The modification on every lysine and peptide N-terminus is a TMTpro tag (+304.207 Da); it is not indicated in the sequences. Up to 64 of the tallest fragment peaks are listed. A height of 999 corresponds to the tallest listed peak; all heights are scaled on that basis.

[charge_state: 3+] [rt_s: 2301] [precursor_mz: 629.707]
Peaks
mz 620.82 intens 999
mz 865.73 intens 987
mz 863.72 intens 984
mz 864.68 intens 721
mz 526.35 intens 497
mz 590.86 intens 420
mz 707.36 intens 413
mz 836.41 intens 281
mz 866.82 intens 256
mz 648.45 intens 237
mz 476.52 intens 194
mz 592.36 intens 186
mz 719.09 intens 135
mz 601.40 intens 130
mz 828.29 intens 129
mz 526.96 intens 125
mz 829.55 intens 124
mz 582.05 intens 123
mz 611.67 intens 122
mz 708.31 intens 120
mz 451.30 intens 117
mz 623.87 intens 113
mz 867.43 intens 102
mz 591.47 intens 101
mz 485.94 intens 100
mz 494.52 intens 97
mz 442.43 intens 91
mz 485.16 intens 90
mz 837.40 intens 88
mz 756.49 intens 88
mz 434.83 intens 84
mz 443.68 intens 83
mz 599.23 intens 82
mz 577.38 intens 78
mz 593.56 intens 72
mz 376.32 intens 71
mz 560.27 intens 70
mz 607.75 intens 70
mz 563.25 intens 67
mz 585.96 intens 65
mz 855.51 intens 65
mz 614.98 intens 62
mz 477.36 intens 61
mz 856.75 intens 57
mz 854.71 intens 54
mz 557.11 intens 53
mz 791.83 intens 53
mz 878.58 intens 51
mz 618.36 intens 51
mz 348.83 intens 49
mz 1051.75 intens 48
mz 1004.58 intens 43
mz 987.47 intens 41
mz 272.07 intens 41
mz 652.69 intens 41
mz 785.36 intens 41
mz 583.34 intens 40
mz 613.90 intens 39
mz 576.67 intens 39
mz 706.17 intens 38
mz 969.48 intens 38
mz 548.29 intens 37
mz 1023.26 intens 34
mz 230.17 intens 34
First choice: ATDDEPAKK
Estimated probability: 99%
Lower-ranked matches: none
Mods: only the fixed ones | Molecular formula: C64[13C]21H142N14[15N]6O26 | Backbone bonds with an ion: 7 of 8 | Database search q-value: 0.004 | Organism: Drosophila melanogaster | Stretches of unproven order: P6-A7
Fragment matches: y2-H2O at 865.73, y4²⁺ at 526.35, y5²⁺ at 590.86, b4 at 707.36, b5 at 836.41, y2-H2O isotope at 866.82, y6²⁺ at 648.45, b3 at 592.36, b8²⁺ at 719.09, y5-H2O²⁺ at 582.05, b4 isotope at 708.31, y1 at 451.30, prec-H2O³⁺ at 623.87, y2²⁺ at 442.43, b5 isotope at 837.40, y8²⁺ at 756.49, b1 at 376.32, y4 at 1051.75, b7 at 1004.58, y7²⁺ at 706.17

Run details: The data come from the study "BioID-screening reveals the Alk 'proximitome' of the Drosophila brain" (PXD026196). Organism(s): Drosophila melanogaster. Recorded for this sample: material: larval brain; extract: streptavidin pull-down of biotinylated proteins. The peptides come from proteins digested with trypsin. The instrument was Orbitrap Fusion Lumos, and the fragmentation method was CID. MS2 resolution: low (0.5 m/z tolerance).